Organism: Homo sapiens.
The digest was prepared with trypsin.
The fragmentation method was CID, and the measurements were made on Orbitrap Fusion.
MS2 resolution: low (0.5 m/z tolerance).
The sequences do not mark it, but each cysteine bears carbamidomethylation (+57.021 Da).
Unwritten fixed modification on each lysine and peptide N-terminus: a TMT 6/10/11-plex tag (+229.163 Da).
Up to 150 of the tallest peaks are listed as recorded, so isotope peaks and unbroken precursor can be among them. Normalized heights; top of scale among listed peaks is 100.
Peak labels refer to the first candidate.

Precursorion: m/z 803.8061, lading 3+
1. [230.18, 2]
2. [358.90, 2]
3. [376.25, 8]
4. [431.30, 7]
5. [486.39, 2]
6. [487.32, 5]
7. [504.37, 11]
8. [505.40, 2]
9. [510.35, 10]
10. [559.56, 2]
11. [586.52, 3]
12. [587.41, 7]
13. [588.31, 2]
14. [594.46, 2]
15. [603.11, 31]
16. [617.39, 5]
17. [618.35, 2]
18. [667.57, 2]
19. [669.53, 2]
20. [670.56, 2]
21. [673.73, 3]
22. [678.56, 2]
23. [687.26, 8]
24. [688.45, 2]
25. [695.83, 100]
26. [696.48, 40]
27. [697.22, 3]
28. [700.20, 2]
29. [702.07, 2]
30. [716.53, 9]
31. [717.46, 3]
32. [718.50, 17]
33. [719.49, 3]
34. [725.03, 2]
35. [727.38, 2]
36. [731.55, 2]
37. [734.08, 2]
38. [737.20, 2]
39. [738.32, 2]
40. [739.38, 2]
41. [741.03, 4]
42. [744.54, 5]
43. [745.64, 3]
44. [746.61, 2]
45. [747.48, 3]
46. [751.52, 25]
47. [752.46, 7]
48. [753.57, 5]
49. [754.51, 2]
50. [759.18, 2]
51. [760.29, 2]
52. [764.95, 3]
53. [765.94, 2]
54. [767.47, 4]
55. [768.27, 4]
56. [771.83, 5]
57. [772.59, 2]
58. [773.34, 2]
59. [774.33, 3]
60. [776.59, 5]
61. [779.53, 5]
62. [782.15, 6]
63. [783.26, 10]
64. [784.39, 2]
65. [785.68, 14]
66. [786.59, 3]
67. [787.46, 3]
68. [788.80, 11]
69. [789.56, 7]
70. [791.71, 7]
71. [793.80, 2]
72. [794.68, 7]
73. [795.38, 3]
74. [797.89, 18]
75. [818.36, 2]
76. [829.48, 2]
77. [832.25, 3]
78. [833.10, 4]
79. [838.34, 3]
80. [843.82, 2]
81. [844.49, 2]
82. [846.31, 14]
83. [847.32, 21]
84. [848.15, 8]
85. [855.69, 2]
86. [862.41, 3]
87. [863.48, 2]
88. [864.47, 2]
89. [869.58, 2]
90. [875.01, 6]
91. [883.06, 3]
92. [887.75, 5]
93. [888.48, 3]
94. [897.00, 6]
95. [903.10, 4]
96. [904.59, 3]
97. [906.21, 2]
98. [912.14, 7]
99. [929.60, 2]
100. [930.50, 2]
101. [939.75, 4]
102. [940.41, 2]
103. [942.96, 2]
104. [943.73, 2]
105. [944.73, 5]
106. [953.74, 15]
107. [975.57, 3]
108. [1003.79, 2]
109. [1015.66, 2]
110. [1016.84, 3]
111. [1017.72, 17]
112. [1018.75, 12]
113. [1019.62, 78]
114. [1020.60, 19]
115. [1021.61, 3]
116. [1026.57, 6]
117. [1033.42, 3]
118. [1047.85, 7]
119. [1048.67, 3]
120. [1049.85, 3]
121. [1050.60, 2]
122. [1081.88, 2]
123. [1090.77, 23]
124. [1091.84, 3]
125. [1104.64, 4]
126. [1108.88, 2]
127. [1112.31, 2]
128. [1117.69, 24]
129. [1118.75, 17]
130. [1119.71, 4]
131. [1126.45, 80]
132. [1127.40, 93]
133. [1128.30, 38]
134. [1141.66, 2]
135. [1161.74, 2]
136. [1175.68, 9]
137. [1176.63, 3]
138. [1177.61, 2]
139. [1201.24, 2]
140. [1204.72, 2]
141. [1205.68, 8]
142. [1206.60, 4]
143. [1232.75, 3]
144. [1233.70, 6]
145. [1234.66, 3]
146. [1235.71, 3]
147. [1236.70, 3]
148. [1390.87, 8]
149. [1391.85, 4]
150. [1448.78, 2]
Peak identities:
376.25: y1
504.37: y2
617.39: y3
718.50: y4
1204.72: y6
603.11: y6++
1390.87: y8
695.83: y8++
847.32: y11++
587.41: b1
716.53: b2
904.59: b4
1019.62: b5
510.35: b5++
1205.68: b7
846.31: b9++
897.00: b10++
953.74: b11++
1017.72: b12++
487.32: y2-NH3
829.48: y5-H2O
797.89: p-H2O+++
505.40: y2 M+1
588.31: b1 M+1
618.35: y3 M+1
717.46: b2 M+1
719.49: y4 M+1
1020.60: b5 M+1
1206.60: b7 M+1
1391.85: y8 M+1
Peptide: KETSDGEKETIQK - 0.99
PTMs: only the fixed ones
Molecular formula: C93[13C]16H185N21[15N]4O34
Calculated monoisotopic mass: 2408.3934 Da
Precursor error: +1.3 ppm
Explained intensity: 37%
Backbone bonds with an ion: 9 of 12
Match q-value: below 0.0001
Protein match: Liprin-beta-1 (PPFIBP1, Q86W92)
Residues: 472-484
Organism: Homo sapiens
Neutral mass: 2408.396 Da
Residues whose order the peaks leave open: T3-S4, G6-E7, K8-E9